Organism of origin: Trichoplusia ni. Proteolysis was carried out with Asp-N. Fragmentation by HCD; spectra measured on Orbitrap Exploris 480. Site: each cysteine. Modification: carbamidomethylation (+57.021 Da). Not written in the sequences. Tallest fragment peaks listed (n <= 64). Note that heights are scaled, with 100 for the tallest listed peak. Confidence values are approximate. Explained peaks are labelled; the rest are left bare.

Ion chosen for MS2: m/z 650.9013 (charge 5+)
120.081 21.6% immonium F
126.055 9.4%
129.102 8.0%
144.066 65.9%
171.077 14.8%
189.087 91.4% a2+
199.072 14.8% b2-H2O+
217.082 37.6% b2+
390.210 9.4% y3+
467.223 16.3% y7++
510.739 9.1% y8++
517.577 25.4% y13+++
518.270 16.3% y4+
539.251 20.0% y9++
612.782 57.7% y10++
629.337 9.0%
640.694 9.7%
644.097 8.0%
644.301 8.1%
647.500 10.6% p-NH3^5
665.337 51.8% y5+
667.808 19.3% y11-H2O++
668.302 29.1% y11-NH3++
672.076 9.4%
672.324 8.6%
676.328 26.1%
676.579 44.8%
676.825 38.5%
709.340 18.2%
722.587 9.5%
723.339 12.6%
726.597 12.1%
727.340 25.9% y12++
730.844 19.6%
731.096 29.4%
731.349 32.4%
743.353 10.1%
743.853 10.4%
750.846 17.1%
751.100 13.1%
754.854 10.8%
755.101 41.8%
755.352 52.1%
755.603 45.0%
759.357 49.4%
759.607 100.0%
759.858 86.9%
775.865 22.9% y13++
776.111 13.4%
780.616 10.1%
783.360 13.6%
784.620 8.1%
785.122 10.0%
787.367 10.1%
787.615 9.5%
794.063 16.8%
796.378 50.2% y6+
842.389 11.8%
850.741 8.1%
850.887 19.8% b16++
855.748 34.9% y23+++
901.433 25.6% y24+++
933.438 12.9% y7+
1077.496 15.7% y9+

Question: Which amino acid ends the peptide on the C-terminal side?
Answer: Glutamine [Q].

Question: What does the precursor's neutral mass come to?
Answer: 3249.470 Da, obtained as 5 × (m/z − 1.00728).

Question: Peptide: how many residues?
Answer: Peptide length = 29 residues.

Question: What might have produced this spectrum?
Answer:
1) DTNSMHGEGSSKREALPTQFGSHMFQSRQ - 99%

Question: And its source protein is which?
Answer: Transcription initiation factor TFIID subunit 7-like (LOC113504832, A0A7E5WQR1), residues 262 to 290.

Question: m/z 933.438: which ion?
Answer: m/z 933.438 is y7+: the last 7 residues (HMFQSRQ), charge 1+.

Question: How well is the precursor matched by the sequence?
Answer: A theoretical m/z of 650.9009 puts the error at +0.7 ppm.